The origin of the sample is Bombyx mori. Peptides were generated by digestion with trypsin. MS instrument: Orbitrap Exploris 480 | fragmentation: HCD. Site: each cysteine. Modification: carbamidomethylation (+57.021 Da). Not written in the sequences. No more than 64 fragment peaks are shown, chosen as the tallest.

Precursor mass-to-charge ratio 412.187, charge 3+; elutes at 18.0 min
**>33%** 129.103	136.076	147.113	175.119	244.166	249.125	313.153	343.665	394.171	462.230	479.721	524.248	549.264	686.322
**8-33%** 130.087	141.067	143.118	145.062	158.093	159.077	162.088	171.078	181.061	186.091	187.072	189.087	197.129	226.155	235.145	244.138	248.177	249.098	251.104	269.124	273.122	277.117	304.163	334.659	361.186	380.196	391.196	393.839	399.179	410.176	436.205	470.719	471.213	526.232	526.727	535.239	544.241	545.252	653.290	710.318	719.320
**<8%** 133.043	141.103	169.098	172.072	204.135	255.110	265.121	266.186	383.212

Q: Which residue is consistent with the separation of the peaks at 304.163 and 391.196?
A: Delta = 87.033; match: serine (S) (residue mass 87.032).

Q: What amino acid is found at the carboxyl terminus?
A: R (arginine).

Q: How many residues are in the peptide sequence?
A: Residues: 11.

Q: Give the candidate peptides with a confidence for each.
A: {"FESGQHSASER": "99%"}

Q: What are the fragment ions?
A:
y1	175.119
y2	304.163
y3	391.196
y4	462.230
y5	549.264
y6	686.322
y6²⁺	343.665
y8²⁺	436.205
y9²⁺	479.721
y10²⁺	544.241
b2	277.117
y1-NH3	158.093
y6-H2O²⁺	334.659
y7-NH3²⁺	399.179
y9-H2O²⁺	470.719
y9-NH3²⁺	471.213
y10-H2O²⁺	535.239
a2	249.125
SA-H2O internal	141.067
SG internal	145.062
SA internal	159.077
SGQ-H2O internal	255.110
SGQ internal	273.122
SGQH internal	410.176

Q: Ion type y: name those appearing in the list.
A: y1, y2, y3, y4, y5, y6, y8, y9 and y10.

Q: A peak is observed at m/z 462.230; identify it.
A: Identity of m/z 462.230: y4 - the last 4 residues (ASER), charge 1+.

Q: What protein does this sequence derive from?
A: LIM zinc-binding domain-containing protein (A0A8R2GDI7), residues 300 to 310 (shared; other genes: 4).